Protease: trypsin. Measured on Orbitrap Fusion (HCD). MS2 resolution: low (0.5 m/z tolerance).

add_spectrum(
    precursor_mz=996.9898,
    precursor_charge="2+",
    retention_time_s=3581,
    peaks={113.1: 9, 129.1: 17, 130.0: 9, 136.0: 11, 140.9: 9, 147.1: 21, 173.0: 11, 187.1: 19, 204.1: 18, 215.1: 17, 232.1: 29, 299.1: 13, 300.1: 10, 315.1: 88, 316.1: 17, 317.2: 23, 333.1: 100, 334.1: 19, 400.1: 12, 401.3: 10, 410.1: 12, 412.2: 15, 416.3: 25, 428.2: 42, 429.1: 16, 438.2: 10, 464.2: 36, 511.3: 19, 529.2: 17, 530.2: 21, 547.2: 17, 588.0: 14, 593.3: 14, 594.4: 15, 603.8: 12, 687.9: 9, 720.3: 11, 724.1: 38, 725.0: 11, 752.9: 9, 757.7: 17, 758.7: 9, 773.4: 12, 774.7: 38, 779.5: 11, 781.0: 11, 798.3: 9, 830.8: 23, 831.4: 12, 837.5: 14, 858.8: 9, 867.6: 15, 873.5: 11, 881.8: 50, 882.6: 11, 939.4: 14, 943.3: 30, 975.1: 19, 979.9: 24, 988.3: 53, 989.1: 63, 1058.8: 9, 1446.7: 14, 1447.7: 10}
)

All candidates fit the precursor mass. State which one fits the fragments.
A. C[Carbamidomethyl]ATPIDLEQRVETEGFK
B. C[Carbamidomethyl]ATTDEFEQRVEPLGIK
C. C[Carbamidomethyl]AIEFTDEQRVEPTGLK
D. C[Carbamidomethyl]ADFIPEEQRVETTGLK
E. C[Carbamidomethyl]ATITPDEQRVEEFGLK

Answer: E
Matched b and y fragment ions: 8 for A, 7 for B, 6 for C, 5 for D and 13 for E.

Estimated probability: 0.99
Ion assignments: y1 (147.1); y3 (317.2); y4 (464.2); y5 (593.3); y12 (1446.7); y12++ (724.1); y13++ (774.7); y15++ (881.8); b2 (232.1); b3 (333.1); b5 (547.2); b15++ (867.6); y1-H2O (129.1); y3-H2O (299.1); b3-H2O (315.1); b4-H2O (428.2); b5-H2O (529.2); a2 (204.1); p-H2O++ (988.3); b4-H2O M+1 (429.1); y12 M+1 (1447.7)